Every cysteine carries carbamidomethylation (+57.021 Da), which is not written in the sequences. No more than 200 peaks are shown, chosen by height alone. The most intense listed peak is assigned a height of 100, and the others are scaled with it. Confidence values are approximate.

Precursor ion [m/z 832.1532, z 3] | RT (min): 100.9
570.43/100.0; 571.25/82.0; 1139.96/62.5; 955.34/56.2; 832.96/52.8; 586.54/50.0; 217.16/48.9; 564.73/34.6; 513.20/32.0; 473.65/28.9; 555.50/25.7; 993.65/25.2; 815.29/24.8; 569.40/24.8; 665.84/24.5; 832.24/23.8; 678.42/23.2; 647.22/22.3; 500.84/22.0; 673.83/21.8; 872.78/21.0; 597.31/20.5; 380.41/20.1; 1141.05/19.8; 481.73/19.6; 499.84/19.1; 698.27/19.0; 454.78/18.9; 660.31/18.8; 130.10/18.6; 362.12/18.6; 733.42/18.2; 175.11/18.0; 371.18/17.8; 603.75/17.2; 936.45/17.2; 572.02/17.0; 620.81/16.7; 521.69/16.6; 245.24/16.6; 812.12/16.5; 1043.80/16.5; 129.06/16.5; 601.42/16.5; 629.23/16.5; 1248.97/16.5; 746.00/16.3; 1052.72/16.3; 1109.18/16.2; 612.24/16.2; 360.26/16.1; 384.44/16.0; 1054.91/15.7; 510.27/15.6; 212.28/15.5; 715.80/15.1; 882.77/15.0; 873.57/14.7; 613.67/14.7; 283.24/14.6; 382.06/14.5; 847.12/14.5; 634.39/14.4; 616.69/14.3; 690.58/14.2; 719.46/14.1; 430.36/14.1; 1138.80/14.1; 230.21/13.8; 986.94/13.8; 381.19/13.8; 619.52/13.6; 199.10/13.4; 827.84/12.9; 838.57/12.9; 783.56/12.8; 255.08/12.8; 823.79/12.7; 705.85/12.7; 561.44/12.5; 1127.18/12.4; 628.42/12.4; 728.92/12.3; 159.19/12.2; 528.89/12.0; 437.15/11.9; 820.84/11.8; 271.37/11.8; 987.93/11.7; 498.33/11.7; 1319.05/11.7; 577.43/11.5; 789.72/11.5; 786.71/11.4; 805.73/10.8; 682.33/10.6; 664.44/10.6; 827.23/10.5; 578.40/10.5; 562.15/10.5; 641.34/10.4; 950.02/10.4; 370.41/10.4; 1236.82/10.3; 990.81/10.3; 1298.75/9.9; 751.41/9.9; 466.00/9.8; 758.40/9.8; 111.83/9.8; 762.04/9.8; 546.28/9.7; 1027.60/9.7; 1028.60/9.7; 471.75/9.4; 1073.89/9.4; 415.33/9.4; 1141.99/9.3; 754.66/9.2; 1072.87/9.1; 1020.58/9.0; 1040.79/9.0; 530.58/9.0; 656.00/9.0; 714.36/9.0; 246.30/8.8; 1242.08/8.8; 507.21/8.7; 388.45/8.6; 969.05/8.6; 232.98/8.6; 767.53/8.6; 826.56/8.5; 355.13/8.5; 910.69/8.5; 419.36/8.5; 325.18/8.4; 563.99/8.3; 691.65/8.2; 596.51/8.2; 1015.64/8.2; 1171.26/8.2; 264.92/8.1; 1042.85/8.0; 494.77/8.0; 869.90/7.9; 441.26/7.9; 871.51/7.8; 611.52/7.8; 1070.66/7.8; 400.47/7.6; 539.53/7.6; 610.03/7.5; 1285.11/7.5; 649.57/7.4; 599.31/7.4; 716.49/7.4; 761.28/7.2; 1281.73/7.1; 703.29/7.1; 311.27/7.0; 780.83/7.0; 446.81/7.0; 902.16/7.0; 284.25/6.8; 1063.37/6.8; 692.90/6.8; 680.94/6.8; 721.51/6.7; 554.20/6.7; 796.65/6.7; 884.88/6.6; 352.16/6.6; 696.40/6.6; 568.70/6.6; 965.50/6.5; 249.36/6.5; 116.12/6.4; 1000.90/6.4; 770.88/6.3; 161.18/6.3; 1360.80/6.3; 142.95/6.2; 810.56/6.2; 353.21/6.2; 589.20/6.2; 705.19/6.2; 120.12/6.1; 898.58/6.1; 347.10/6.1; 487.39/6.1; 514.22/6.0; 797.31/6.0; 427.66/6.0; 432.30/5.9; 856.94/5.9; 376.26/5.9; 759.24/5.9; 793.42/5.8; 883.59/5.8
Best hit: MIDIIKQIQASNPGLGTTIIVLR, confident, 99%
PTMs: none; Elemental formula: C111H196N30O32S; Intensity explained: 17%; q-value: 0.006; Stretches of unproven order: M1-I2, K6-Q7, Q9-N12, G14-L15, G16-T18, V21-R23
Fragment annotation: 613.67 y5; 872.78 y8; 1042.85 y10; 1139.96 y11; 570.43 y11++; 770.88 y15++; 827.23 y16++; 955.34 y18++; 245.24 b2; 360.26 b3; 586.54 b5; 812.12 b15++; 1054.91 b20++; 217.16 a2; 1141.05 y11 iso1

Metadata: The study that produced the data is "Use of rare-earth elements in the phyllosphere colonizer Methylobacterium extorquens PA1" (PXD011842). Taxonomy: Methylorubrum extorquens PA1. Conditions of this sample: strain: PA1; material: bacterial cells. For digestion, trypsin was used. Fragmentation was carried out by HCD, with Orbitrap Fusion as the instrument. The fragment scans are low resolution (about ±0.5 m/z).